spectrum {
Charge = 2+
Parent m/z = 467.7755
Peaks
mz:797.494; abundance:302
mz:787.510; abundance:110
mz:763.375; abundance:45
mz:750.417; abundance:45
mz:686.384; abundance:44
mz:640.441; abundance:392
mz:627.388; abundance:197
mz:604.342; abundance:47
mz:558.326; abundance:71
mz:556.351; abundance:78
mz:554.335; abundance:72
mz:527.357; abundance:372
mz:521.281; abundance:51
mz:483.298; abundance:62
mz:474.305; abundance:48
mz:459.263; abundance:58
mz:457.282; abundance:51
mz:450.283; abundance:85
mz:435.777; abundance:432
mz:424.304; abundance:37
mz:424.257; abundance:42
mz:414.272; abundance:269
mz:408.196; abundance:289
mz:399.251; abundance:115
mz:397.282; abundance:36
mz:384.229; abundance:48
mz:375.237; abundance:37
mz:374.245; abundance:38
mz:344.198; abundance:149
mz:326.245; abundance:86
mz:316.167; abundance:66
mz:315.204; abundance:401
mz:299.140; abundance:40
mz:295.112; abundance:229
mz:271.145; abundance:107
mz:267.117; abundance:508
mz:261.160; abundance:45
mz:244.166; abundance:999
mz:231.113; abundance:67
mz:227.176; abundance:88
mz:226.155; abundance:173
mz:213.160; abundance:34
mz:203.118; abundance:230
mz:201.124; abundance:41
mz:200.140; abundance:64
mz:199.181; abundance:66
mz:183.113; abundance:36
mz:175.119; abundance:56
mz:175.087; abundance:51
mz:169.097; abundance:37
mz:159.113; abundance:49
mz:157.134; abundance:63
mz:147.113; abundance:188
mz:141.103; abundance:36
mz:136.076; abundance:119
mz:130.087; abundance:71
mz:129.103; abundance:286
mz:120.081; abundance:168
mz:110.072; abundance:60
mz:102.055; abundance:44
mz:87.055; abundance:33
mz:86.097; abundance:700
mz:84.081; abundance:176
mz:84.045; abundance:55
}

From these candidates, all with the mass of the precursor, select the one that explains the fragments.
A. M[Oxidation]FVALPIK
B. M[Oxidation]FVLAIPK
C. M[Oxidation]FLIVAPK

C (M[Oxidation]FLIVAPK). Ion matches (b and y): 4 for A, 5 for B and 10 for C.

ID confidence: high, 99%
Peaks accounted for: 147.113 (y1 +K), 244.166 (y2 +P), 315.204 (y3 +A), 414.272 (y4 +V), 527.357 (y5 +I), 640.441 (y6 +L), 787.510 (y7 +F), 295.112 (b2 +M[Oxidation]F), 408.196 (b3 +L), 521.281 (b4 +I), 129.103 (y1-H2O), 130.087 (y1-NH3), 226.155 (y2-H2O), 231.113 (b2-CH4SO), 344.198 (b3-CH4SO), 457.282 (b4-CH4SO), 556.351 (b5-CH4SO), 627.388 (b6-CH4SO), 267.117 (a2), 435.777 (precursor-CH4SO++), 459.263 (precursor-NH3++), 141.103 (internal AP-CO), 169.097 (internal AP), 199.181 (internal LI-CO), 213.160 (internal IV), 227.176 (internal LI), 261.160 (internal FL), 326.245 (internal LIV), 374.245 (internal FLI), 397.282 (internal LIVA), 84.081 (Imm-K-NH3), 86.097 (Imm-L/I), 120.081 (Imm-F)